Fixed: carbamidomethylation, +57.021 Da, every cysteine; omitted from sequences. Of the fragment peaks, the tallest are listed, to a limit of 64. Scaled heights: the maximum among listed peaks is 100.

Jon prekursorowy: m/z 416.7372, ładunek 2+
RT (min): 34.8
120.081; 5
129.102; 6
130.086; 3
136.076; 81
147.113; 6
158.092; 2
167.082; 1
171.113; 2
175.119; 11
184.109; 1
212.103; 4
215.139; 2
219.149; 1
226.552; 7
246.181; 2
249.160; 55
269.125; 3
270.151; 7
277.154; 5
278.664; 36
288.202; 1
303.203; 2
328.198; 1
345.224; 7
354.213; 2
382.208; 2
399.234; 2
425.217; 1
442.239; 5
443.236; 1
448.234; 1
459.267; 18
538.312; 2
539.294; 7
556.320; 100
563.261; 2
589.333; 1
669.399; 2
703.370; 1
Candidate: YLPNGLR
Estimated confidence: 99%
Modifications: none; Calculated monoisotopic mass: 831.4603 Da; Explained intensity: 88%; Cleavages seen: 6 of 6; Source protein: Probable tRNA sulfurtransferase (thiI, H9UAT2); Residues: 230-236; Organism: Fervidobacterium pennivorans; Neutral mass: 831.460 Da; Order not shown by the fragments: none
Interpreted peaks: {"y5": 556.320, "Y immonium": 136.076, "a2": 249.160, "y5++": 278.664, "y4": 459.267, "y1": 175.119, "y3": 345.224, "y5-NH3": 539.294, "y5-NH3++": 270.151, "b2": 277.154, "y4-NH3": 442.239, "internal PN": 212.103, "internal PNG": 269.125, "y6": 669.399, "y1-NH3": 158.092, "internal LPNG": 382.208, "internal GL": 171.113, "internal PN-CO": 184.109, "y2": 288.202, "y3-NH3": 328.198}

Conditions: Organism of origin: Fervidobacterium pennivorans DSM 9078. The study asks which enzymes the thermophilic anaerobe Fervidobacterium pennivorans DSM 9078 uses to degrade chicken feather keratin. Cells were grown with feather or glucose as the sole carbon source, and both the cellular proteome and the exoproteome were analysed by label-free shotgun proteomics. Conditions of this sample: strain: DSM 9078; genome: CP003260. The protease used was trypsin. Run on Orbitrap Exploris 480.